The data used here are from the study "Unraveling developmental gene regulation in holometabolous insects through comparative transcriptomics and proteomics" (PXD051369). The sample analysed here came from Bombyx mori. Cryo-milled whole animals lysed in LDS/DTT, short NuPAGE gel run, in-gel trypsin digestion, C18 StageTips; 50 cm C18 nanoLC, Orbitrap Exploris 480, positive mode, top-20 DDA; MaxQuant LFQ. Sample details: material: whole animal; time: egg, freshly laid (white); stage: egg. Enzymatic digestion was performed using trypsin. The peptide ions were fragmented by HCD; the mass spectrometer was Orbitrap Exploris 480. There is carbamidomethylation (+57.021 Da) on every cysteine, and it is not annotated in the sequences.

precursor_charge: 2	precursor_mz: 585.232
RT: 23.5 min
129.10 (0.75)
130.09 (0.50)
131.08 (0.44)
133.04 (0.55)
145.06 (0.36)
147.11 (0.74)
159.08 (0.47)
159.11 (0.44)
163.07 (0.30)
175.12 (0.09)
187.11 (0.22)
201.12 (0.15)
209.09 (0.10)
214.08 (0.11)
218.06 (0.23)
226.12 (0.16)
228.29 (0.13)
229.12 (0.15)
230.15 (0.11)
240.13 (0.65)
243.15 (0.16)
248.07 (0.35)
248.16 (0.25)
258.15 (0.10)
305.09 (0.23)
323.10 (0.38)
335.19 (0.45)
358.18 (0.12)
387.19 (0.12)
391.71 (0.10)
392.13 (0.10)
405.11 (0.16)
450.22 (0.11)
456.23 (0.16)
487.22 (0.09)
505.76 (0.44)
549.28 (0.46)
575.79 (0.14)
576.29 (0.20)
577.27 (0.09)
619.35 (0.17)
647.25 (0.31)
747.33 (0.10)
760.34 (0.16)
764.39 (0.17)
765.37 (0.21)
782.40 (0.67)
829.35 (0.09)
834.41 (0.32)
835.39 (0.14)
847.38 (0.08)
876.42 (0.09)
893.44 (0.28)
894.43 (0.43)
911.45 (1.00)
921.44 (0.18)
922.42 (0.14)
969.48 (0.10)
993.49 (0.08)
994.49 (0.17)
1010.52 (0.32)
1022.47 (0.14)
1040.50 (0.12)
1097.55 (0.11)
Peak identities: y2 +GS at 163.07 | y3 +C at 323.10 | b2 +NK at 243.15 | b3 +D at 358.18 | b4 +E at 487.22 | b5 +C at 647.25 | b6 +L at 760.34 | b7 +S at 847.38 | y2-18 at 145.06 | y3-18 at 305.09 | y4-18 at 392.13 | b2-17 at 226.12 | b7-18 at 829.35 | C(cam) immonium at 133.04
Call: NKDECLSCGS
P(correct): 99%
PTMs: only the fixed ones; Formula: C43H72N14O20S2; Matched intensity: 19%; Source protein: Ribonucleoside-diphosphate reductase (101741714, A0A8R2ALM6); Taxon: Bombyx mori; Precursor neutral mass: 1168.449 Da